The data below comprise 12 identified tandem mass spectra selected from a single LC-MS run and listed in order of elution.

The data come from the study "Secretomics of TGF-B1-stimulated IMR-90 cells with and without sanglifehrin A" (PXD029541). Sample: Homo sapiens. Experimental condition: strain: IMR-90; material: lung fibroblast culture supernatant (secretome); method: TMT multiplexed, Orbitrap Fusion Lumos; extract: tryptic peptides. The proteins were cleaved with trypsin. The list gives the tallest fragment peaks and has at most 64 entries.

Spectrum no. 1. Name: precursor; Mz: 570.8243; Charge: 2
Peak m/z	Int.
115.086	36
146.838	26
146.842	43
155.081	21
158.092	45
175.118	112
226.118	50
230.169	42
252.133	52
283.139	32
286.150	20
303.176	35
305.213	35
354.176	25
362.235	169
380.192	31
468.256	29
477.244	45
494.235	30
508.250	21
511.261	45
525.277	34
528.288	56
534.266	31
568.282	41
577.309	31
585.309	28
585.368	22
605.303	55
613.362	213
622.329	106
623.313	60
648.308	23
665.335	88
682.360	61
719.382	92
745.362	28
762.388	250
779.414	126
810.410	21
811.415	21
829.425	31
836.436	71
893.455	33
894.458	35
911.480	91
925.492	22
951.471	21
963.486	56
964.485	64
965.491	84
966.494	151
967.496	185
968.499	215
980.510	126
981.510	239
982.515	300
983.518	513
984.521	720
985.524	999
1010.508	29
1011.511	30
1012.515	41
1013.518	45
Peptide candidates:
1. [+304.2071]-GPPGPQGAR: 99%
Share of listed intensity explained: 25%; Bonds covered: 6 of 8; Residues the ladder does not order: P5-Q6, G7-A8
Peaks accounted for:
mz,ion
158.09,y1-NH3
175.12,y1
252.13,internal-PPG
283.14,internal-GPQ
286.15,y3-NH3
303.18,y3
305.21,whole tag
354.18,internal-PQGA
362.24,b1
380.19,internal-PGPQ
477.24,internal-PPGPQ
508.25,internal-PGPQGA
511.26,y5-NH3
528.29,y5
534.27,internal-PPGPQG
568.28,y6-NH3
585.31,y6
585.37,a4
613.36,b4
665.34,y7-NH3
682.36,y7
762.39,y8-NH3
779.41,y8

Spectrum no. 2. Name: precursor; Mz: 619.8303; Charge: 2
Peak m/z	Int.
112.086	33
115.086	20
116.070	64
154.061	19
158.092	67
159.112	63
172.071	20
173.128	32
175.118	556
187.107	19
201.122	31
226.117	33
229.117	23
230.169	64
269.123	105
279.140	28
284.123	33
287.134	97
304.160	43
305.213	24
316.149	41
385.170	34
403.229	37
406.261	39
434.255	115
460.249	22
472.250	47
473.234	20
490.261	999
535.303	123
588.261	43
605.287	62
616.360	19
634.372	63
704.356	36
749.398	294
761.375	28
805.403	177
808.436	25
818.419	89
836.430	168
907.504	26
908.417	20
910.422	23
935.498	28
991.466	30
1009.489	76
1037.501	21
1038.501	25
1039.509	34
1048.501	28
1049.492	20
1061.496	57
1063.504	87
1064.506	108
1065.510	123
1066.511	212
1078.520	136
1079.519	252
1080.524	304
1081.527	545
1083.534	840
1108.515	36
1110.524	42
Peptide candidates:
1. [+304.2071]-ETVDSVER: 99%
Share of listed intensity explained: 50%; Bonds covered: 7 of 7; Residues the ladder does not order: none
Peaks accounted for:
mz,ion
112.09,imm. R-NH3
158.09,y1-NH3
159.11,internal-SV-CO
173.13,internal-TV-CO
175.12,y1
187.11,internal-SV
201.12,internal-TV
229.12,internal-VE
287.13,y2-NH3
304.16,y2
305.21,whole tag
316.15,internal-TVD
403.23,y3
406.26,a1
434.26,b1
472.25,y4-H2O
473.23,y4-NH3
490.26,y4
535.30,b2
588.26,y5-NH3
605.29,y5
616.36,b3-H2O
634.37,b3
704.36,y6
749.40,b4
805.40,y7
808.44,a5
818.42,b5-H2O
836.43,b5
907.50,a6
935.50,b6

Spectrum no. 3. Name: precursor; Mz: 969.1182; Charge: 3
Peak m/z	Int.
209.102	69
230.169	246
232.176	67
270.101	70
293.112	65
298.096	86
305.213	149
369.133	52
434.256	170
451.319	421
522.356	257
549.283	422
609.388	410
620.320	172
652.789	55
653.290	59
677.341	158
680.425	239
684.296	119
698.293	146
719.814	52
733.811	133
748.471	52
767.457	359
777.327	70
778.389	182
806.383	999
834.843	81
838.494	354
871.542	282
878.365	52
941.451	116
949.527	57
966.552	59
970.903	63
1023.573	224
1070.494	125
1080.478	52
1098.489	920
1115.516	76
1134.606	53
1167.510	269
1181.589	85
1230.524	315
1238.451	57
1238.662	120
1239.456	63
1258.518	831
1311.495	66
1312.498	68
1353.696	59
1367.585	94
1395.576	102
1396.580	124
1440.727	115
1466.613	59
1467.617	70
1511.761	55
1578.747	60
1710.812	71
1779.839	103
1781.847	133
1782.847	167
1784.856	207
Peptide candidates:
1. [+304.2071]-EDAGEYEC[+57.0215]HASNSQGQASASAK[+304.2071]: 99%
Share of listed intensity explained: 74%; Bonds covered: 19 of 21; Residues the ladder does not order: Y6-E7, S13-Q14
Peaks accounted for:
mz,ion
209.10,internal-HA
270.10,internal-C[+57.0215]H-CO
293.11,internal-EY
298.10,internal-C[+57.0215]H
305.21,whole tag
369.13,internal-C[+57.0215]HA
434.26,b1
451.32,y1
522.36,y2
549.28,b2
609.39,y3
620.32,b3
677.34,b4
680.43,y4
698.29,b9++
733.81,b10++
767.46,y5
777.33,b11++
778.39,a5
806.38,b5
838.49,y6
949.53,y7-NH3
966.55,y7
1023.57,y8
1070.49,a7
1080.48,b7-H2O
1098.49,b7
1134.61,y9-NH3
1230.52,a8
1238.66,y10
1258.52,b8
1367.59,a9
1395.58,b9
1396.58,b9 isotope
1466.61,b10
1467.62,b10 isotope

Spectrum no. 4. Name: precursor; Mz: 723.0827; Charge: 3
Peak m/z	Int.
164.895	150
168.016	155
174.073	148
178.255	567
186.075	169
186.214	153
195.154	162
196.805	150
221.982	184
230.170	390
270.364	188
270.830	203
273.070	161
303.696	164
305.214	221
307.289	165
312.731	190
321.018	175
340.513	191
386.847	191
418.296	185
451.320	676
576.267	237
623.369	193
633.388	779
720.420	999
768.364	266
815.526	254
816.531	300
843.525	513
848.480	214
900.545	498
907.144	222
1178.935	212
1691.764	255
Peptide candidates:
1. [+304.2071]-GLTGPIGPPGPAGAPGDK[+304.2071]: 90%
Share of listed intensity explained: 44%; Bonds covered: 7 of 17; Residues the ladder does not order: G1-G4, P5-I6, P8-A12, G13-A14, G16-D17
Peaks accounted for:
mz,ion
305.21,whole tag
451.32,y1
623.37,y3
633.39,b4
720.42,y4
815.53,a6
843.53,b6
848.48,y6
900.55,b7

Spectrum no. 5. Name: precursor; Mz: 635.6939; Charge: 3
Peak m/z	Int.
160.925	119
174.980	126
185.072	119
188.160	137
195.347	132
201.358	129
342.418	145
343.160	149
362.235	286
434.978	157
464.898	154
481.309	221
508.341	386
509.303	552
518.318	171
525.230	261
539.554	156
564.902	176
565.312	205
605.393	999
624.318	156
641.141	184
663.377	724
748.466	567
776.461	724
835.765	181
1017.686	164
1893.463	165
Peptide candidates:
1. [+304.2071]-GFPGLPGPSGEPGK[+304.2071]: 90%
Share of listed intensity explained: 64%; Bonds covered: 6 of 13; Residues the ladder does not order: P3-G4, P6-E11, G13-K14
Peaks accounted for:
mz,ion
362.24,b1
481.31,a2
508.34,y2
509.30,b2
525.23,internal-PGPSGE
565.31,y9++
605.39,y3
663.38,b4
748.47,a5
776.46,b5

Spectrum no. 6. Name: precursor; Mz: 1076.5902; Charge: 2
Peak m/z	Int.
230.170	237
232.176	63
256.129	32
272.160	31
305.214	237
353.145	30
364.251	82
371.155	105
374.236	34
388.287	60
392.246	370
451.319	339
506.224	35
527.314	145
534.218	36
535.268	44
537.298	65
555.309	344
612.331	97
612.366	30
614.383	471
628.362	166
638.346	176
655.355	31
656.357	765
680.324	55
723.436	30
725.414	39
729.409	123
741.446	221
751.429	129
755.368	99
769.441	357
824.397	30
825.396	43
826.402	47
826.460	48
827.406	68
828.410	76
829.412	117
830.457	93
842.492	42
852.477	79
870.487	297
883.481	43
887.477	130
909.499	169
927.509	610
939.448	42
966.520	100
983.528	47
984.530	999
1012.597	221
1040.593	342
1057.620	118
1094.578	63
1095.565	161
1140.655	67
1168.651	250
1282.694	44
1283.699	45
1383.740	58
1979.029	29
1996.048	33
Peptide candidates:
1. [+304.2071]-SYTITGLQPGTDYK[+304.2071]: 99%
Share of listed intensity explained: 83%; Bonds covered: 13 of 13; Residues the ladder does not order: none
Peaks accounted for:
mz,ion
256.13,internal-PGT
272.16,internal-ITG
305.21,whole tag
364.25,a1
371.16,internal-PGTD
392.25,b1
451.32,y1
527.31,a2
534.22,internal-PGTDY
537.30,b2-H2O
555.31,b2
614.38,y2
628.36,a3
638.35,b3-H2O
656.36,b3
729.41,y3
741.45,a4
751.43,b4-H2O
769.44,b4
830.46,y4
842.49,a5
852.48,b5-H2O
870.49,b5
887.48,y5
909.50,b6-H2O
927.51,b6
966.52,y6-H2O
984.53,y6
1012.60,a7
1040.59,b7
1094.58,y7-H2O
1095.57,y7-NH3
1140.66,a8
1168.65,b8
1282.69,y9
1283.70,y9 isotope
1383.74,y10

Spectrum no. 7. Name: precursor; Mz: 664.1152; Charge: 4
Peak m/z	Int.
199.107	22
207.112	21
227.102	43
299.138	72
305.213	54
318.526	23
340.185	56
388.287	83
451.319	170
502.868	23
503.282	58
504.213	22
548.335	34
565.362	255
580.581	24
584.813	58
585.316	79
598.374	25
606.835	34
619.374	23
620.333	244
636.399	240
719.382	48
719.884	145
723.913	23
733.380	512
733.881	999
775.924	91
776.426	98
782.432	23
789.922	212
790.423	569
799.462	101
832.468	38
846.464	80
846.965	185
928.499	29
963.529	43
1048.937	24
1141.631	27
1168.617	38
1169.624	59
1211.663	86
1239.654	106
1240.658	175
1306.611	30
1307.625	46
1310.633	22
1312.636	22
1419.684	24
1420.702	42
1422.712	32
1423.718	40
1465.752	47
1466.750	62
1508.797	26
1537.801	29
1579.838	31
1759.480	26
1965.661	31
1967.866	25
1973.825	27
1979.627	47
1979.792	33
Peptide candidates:
1. [+304.2071]-RHPYFYAPELLYYANK[+304.2071]: 99%
Share of listed intensity explained: 43%; Bonds covered: 11 of 15; Residues the ladder does not order: R1-H2, P3-F5, P8-E9
Peaks accounted for:
mz,ion
305.21,whole tag
340.19,internal-PEL
451.32,y1
503.28,b5++
548.34,y2-NH3
565.36,y2
584.81,b6++
585.32,b6++ isotope
598.37,b2
619.37,y3-NH3
620.33,b7++
636.40,y3
733.38,b9++
782.43,y4-NH3
789.92,b10++
799.46,y4
846.46,b11++
1168.62,b6
1211.66,a7
1239.65,b7
1465.75,b9
1466.75,b9 isotope

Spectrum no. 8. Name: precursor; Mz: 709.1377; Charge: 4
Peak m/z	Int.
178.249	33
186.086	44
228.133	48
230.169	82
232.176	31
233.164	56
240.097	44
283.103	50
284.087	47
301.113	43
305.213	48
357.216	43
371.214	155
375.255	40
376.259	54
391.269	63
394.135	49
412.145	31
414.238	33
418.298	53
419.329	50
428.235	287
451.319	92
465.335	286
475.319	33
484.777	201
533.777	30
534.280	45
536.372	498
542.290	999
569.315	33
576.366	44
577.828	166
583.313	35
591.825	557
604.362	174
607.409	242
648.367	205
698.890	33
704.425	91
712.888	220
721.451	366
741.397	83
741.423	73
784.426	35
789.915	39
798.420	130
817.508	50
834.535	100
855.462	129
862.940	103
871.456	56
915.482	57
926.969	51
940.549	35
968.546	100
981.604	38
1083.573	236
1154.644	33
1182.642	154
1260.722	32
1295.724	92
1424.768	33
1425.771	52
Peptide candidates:
1. [+304.2071]-LGEHNIEVLEGNEQFINAAK[+304.2071]: 90%
Share of listed intensity explained: 19%; Bonds covered: 7 of 19; Residues the ladder does not order: E7-A19
Peaks accounted for:
mz,ion
305.21,whole tag
371.21,b4++
418.30,b1
428.24,b5++
451.32,y1
475.32,b2
484.78,b6++
576.37,a3
604.36,b3
741.42,b4
855.46,b5
940.55,a6
968.55,b6

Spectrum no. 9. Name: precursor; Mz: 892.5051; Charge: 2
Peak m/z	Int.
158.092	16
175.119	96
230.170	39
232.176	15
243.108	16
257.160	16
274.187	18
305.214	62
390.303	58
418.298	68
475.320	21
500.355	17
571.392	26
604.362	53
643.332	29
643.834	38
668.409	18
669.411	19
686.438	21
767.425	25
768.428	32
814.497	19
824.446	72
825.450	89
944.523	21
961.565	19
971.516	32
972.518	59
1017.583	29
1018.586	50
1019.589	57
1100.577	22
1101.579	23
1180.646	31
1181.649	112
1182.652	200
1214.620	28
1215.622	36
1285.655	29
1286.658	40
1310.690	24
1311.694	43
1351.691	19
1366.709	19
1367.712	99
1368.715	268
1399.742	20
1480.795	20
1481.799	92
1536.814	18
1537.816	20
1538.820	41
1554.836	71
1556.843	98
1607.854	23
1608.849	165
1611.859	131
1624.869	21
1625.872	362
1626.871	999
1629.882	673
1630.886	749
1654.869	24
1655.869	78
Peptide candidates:
1. [+304.2071]-LGEYGFQNALIVR: 90%
Share of listed intensity explained: 12%; Bonds covered: 10 of 12; Residues the ladder does not order: Q7-N8
Peaks accounted for:
mz,ion
158.09,y1-NH3
175.12,y1
257.16,y2-NH3
274.19,y2
305.21,whole tag
390.30,a1
418.30,b1
475.32,b2
500.36,y4
571.39,y5
604.36,b3
668.41,y6-NH3
767.43,b4
824.45,b5
971.52,b6
1017.58,y9
1180.65,y10
1366.71,y12

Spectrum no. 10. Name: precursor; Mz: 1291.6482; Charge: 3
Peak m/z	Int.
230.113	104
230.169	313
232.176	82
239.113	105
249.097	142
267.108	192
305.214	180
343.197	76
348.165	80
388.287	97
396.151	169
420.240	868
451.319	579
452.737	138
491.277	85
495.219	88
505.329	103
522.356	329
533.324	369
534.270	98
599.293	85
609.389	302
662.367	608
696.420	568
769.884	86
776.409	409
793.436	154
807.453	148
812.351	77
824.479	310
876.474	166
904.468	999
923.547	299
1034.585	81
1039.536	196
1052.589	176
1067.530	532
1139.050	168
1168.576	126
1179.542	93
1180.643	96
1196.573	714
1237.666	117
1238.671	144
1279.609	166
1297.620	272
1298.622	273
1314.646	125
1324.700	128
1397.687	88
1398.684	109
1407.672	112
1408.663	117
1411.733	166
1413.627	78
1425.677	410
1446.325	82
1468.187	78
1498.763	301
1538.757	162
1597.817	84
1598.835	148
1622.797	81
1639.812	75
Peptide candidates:
1. [+304.2071]-DIENQYETQITQIEHEVSSSGQEVQSSAK[+304.2071]: 99%
Share of listed intensity explained: 85%; Bonds covered: 23 of 28; Residues the ladder does not order: Q12-V17
Peaks accounted for:
mz,ion
230.11,internal-TQ
239.11,internal-EH-CO
249.10,internal-EH-H2O
267.11,internal-EH
305.21,whole tag
343.20,internal-TQI
396.15,internal-EHE
420.24,b1
451.32,y1
495.22,internal-EHEV
505.33,a2
522.36,y2
533.32,b2
609.39,y3
662.37,b3
696.42,y4
776.41,b4
807.45,y5-NH3
824.48,y5
876.47,a5
904.47,b5
923.55,y6
1034.59,y7-H2O
1039.54,a6
1052.59,y7
1067.53,b6
1168.58,a7
1179.54,b7-NH3
1180.64,y8
1196.57,b7
1237.67,y9
1238.67,y9 isotope
1279.61,b8-H2O
1297.62,b8
1298.62,b8 isotope
1324.70,y10
1397.69,a9
1398.68,a9 isotope
1407.67,b9-H2O
1408.66,b9-NH3
1411.73,y11
1425.68,b9
1498.76,y12
1538.76,b10
1622.80,b11-NH3
1639.81,b11

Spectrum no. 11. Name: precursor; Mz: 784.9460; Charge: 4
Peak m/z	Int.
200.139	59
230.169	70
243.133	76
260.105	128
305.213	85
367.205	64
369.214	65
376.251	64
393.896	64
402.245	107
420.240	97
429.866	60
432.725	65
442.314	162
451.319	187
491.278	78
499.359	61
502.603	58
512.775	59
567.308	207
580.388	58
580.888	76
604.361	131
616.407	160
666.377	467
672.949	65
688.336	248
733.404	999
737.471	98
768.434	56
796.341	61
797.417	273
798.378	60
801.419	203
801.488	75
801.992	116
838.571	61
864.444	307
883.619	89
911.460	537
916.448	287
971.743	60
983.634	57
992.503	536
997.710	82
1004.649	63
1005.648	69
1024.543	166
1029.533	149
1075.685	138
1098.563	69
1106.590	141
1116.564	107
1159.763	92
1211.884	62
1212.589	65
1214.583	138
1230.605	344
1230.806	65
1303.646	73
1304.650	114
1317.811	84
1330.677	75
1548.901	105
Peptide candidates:
1. [+304.2071]-ADLEMQIESLTEELAYLK[+304.2071]K[+304.2071]: 99%
Share of listed intensity explained: 36%; Bonds covered: 11 of 18; Residues the ladder does not order: I7-T11, E12-L14, Y16-L17
Peaks accounted for:
mz,ion
305.21,whole tag
376.25,b1
442.31,y2++
451.32,y1
491.28,b2
580.39,y4++
580.89,y4++ isotope
604.36,b3
733.40,b4
801.49,y8++
801.99,y8++ isotope
864.44,b5
883.62,y2
992.50,b6
1159.76,y4
1230.81,y5
1303.65,b9-H2O
1304.65,b9-H2O isotope
Probably co-isolated: [+304.2071]-DFVMNLVNSLDIGNDNIR [z=3] - y3 402.25, b2 567.31, b3 666.38, y6 688.34, b4 797.42, y7 801.42, b5 911.46, y8 916.45, b6 1024.54, y9 1029.53, y10 1116.56, y11 1230.61

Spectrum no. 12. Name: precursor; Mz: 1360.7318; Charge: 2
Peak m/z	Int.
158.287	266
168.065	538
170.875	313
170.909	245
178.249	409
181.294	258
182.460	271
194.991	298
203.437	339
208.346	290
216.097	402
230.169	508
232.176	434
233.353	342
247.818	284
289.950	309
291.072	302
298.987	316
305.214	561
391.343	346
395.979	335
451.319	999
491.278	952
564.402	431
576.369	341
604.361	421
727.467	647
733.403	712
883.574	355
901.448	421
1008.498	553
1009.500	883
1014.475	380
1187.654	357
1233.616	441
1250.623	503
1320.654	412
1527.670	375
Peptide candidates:
1. [+304.2071]-ADLEM[+15.9949]QIESLTEELAYLK[+304.2071]: 90%
Share of listed intensity explained: 37%; Bonds covered: 8 of 17; Residues the ladder does not order: A1-D2, M5-Q6, I7-E8, S9-A15
Peaks accounted for:
mz,ion
305.21,whole tag
451.32,y1
491.28,b2
564.40,y2
576.37,a3
604.36,b3
727.47,y3
733.40,b4
1008.50,b6
1250.62,b8